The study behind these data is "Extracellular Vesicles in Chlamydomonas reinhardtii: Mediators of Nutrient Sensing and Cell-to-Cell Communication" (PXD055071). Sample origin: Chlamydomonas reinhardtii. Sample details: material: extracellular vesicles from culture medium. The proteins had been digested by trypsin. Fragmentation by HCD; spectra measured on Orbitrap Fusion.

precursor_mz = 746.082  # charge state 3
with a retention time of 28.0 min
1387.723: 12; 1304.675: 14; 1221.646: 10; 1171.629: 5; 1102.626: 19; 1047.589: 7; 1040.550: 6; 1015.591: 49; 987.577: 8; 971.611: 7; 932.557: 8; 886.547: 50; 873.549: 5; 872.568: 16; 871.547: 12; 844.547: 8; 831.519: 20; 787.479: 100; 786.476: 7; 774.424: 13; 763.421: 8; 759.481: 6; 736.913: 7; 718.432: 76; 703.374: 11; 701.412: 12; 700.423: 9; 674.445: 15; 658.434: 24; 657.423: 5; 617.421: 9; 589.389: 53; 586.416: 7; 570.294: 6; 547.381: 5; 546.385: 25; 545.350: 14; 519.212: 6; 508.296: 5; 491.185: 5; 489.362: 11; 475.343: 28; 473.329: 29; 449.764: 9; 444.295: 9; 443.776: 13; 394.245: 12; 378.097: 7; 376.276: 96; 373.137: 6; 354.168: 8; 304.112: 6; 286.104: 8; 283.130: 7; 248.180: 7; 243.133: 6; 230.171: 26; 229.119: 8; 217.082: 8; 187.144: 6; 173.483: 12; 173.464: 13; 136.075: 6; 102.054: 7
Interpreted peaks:
m/z 376.28: y1 +K[TMT6plex]
m/z 475.34: y2 +V
m/z 589.39: y3 +N
m/z 718.43: y4 +E
m/z 831.52: y5 +I
m/z 932.56: y6 +T
m/z 1047.59: y7 +D
m/z 1221.65: y9 +SS
m/z 444.30: b2 +[TMT6plex]-TI
m/z 545.35: b3 +T
m/z 658.43: b4 +L
m/z 787.48: b5 +E
m/z 886.55: b6 +V
m/z 1015.59: b7 +E
m/z 1102.63: b8 +S
m/z 1304.68: b10 +SD
m/z 700.42: y4-H2O
m/z 701.41: y4-NH3
m/z 1171.63: b9-H2O
m/z 1387.72: b11-H2O
m/z 759.48: a5
m/z 217.08: ES internal
m/z 229.12: EV internal
m/z 243.13: LE internal
m/z 286.10: ESS-H2O internal
m/z 304.11: ESS internal
m/z 102.05: imm(E)
m/z 230.17: intact tag
Possible identities: {"[TMT6plex]-TITLEVESSDTIENVK[TMT6plex]": "very strong, 99%"}
Formula: C91[13C]8H168N20[15N]2O35
Matched intensity: 67%
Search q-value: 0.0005
Measured neutral mass: 2235.224 Da
Residues whose order the peaks leave open: T1-I2